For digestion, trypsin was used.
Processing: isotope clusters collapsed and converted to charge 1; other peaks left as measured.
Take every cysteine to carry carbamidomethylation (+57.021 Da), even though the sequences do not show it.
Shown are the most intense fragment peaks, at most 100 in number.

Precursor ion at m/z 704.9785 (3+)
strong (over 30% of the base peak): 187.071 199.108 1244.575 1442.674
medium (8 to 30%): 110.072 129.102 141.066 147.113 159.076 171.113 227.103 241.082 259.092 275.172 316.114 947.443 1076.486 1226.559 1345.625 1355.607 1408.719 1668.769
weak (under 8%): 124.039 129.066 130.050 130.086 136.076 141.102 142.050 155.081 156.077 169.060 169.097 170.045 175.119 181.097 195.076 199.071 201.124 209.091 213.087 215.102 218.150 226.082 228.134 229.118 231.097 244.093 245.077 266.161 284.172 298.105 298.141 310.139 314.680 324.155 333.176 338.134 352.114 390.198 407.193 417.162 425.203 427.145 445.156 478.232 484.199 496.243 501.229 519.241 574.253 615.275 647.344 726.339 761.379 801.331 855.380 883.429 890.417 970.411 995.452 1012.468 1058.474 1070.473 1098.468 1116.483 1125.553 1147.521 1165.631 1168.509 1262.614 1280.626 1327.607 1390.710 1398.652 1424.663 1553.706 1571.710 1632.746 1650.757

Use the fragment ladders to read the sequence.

Precursor m/z 704.9785, charge 3+, neutral mass 2111.914 Da.

The y-ion series, read from the C-terminus, with a start of 19.018 (water plus a proton):
y1 147.113: +128.095 = K
y2 218.150: +71.037 = A
y3 275.172: +57.022 = G
y4 390.198: +115.026 = D
y5 519.241: +129.043 = E
y7 761.379: +242.138 = possibly E + L/I, or K + N (order not shown)
y8 890.417: +129.038 = E
y9 947.443: +57.026 = G
y10 1076.486: +129.043 = E
y11 1147.521: +71.035 = A
y12 1244.575: +97.054 = P
y13 1345.625: +101.050 = T
y14 1442.674: +97.049 = P
y15 1571.710: +129.036 = E
y16 1668.769: +97.059 = P
Intact peptide (MH+) less the final y ion: 444.15 = an unassigned stretch

b series (read from the N-terminus; start 1.007, a proton):
b 187.071: +186.064 = possibly W, or A + D, or E + G (order not shown)
b 316.114: +129.043 = E
b 445.156: +129.042 = E

These singly charged ions give only part of the sequence: [186.064]EEPEPTPAEGE[242.138]EDGAK.

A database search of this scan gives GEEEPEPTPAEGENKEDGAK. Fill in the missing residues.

186.064: GE, 186.064 by calculation
242.138: NK, 242.138 by calculation
Calculated mass 2111.913 Da; observed 2111.914 Da.

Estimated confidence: near certain, 99%
Identified fragments: 147.113 is y1; 218.150 is y2; 275.172 is y3; 390.198 is y4; 519.241 is y5; 761.379 is y7; 890.417 is y8; 947.443 is y9; 1076.486 is y10; 1147.521 is y11; 1244.575 is y12; 1345.625 is y13; 1442.674 is y14; 1571.710 is y15; 1668.769 is y16; 187.071 is b2; 316.114 is b3; 445.156 is b4; 129.102 is y1-H2O; 130.086 is y1-NH3; 201.124 is y2-NH3; 501.229 is y5-H2O; 1058.474 is y10-H2O; 1226.559 is y12-H2O; 1327.607 is y13-H2O; 1424.663 is y14-H2O; 1553.706 is y15-H2O; 1650.757 is y16-H2O; 169.060 is b2-H2O; 298.105 is b3-H2O; 427.145 is b4-H2O; 159.076 is a2; 417.162 is a4; 129.066 is internal GA; 141.102 is internal PA-CO; 169.097 is internal PA; 171.113 is internal PT-CO; 181.097 is internal PT-H2O; 199.108 is internal PT; 209.091 is internal EP-H2O; 226.082 is internal EN-H2O; 227.103 is internal EP; 231.097 is internal EE-CO; 241.082 is internal EE-H2O; 244.093 is internal EN; 245.077 is internal ED; 259.092 is internal EE; 298.141 is internal PAE; 324.155 is internal PEP; 425.203 is internal PEPT; 484.199 is internal PAEGE; 496.243 is internal PTPAE